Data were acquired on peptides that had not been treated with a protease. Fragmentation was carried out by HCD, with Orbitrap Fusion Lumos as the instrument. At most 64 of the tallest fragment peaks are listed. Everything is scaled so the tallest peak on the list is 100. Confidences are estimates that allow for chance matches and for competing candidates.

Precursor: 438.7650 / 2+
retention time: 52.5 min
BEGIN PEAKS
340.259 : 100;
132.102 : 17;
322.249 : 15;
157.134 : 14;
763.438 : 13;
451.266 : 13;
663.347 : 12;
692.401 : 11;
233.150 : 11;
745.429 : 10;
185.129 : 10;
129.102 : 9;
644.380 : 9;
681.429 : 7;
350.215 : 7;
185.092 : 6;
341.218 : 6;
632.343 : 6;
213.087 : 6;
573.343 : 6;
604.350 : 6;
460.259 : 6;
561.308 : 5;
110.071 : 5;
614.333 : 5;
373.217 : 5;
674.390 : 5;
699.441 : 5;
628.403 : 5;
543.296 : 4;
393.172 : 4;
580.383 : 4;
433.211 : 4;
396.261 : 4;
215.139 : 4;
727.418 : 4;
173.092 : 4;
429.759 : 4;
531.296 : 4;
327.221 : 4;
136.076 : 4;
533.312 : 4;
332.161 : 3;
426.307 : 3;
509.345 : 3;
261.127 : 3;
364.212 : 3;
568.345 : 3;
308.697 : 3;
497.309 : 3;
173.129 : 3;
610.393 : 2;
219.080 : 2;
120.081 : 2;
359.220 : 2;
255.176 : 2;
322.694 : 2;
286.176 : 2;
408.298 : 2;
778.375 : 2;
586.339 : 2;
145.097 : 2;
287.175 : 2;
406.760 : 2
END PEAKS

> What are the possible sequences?
LAKLM[Oxidation]ATL
Confidence: 99%

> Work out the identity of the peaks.
132.10 (y1+); 157.13 (a2+); 763.44 (y7+); 692.40 (y6+); 233.15 (y2+); 745.43 (b7+); 185.13 (b2+); 644.38 (b6+); 681.43 (b7-CH4SO+); 573.34 (b5+); 460.26 (AKLM[Oxidation] internal); 373.22 (b7++); 674.39 (y6-H2O+); 699.44 (y7-CH4SO+); 628.40 (y6-CH4SO+); 580.38 (b6-CH4SO+); 433.21 (y4-H2O+); 215.14 (y2-H2O+); 727.42 (b7-H2O+); 429.76 (p-H2O++); 332.16 (LM[Oxidation]A internal); 426.31 (b4+); 509.35 (b5-CH4SO+); 364.21 (b7-H2O++); 322.69 (b6++); 286.18 (y3-H2O+); 408.30 (b4-H2O+); 287.18 (b5++)

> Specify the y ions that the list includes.
y1, y2, y6 and y7.

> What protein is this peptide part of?
Myosin-9 (MYH9, P35579), residues 654 to 661.

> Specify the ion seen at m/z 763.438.
m/z 763.438, ion y7+, the last 7 residues (AKLMATL), charge 1+.